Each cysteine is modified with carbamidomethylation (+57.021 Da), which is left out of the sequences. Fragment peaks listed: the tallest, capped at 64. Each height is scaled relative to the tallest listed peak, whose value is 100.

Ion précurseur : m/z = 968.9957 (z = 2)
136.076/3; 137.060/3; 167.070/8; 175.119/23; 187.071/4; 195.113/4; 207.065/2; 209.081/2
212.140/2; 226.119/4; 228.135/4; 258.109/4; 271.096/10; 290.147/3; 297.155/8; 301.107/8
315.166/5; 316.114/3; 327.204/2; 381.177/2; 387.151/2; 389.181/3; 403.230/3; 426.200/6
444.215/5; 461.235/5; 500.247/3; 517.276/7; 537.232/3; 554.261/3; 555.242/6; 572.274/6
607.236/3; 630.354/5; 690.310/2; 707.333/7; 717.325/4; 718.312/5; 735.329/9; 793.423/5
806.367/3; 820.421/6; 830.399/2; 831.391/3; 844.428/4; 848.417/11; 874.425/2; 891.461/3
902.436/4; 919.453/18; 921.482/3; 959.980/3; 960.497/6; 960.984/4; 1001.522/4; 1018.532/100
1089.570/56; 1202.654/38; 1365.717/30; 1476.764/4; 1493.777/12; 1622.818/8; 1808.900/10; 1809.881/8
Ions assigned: y1 at 175.12; y2 at 290.15; y3 at 403.23; y4 at 517.28; y5 at 630.35; y6 at 793.42; y7 at 921.48; y8 at 1018.53; y9 at 1089.57; y10 at 1202.65; y11 at 1365.72; y12 at 1493.78; y13 at 1622.82; y15 at 1808.90; b3 at 315.17; b4 at 444.22; b5 at 572.27; b6 at 735.33; b7 at 848.42; b8 at 919.45; y4-NH3 at 500.25; y12-NH3 at 1476.76; b3-H2O at 297.16; b4-H2O at 426.20; b5-H2O at 554.26; b5-NH3 at 555.24; b6-H2O at 717.33; b6-NH3 at 718.31; b7-H2O at 830.40; b7-NH3 at 831.39; b8-NH3 at 902.44; a6 at 707.33; a7 at 820.42; a8 at 891.46; parent-H2O(2+) at 959.98; internal GE at 187.07; internal PQ at 226.12; internal LN at 228.14; internal EQ at 258.11; internal GEE at 316.11; internal EEQ at 387.15; internal PQY at 389.18; immonium Y at 136.08
Candidate peptides:
  KGEEQYLAPQYLNIDR (confidence 0.99)
Calculated monoisotopic mass: 1935.9690 Da | Precursor mass error: +4.0 ppm | Share of listed intensity explained: 84% | Bonds covered: 14 of 15 | From protein: RNA-binding protein, putative (PF3D7_1360900.1, C0H5J5) | Position in protein: 283-298 | Taxon: Plasmodium falciparum | Stretches of unproven order: G2-E3

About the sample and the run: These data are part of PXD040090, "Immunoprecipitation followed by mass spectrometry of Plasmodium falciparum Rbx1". The sample was sourced from Plasmodium falciparum 3D7. Interaction partners of the Plasmodium falciparum RING-box protein Rbx1 were identified by Myc-Trap immunoprecipitation from parasites episomally expressing myc-tagged PfRbx1. Wild type D10 parasites processed the same way served as the control, with three experiments each. Sample details: genotype: episomal PfRbx1-myc expression; treatment: Myc-Trap immunoprecipitation; extract: anti-Myc immunoprecipitate eluate. The peptides come from proteins digested with trypsin. The spectra come from Q Exactive HF, and fragmentation was by HCD.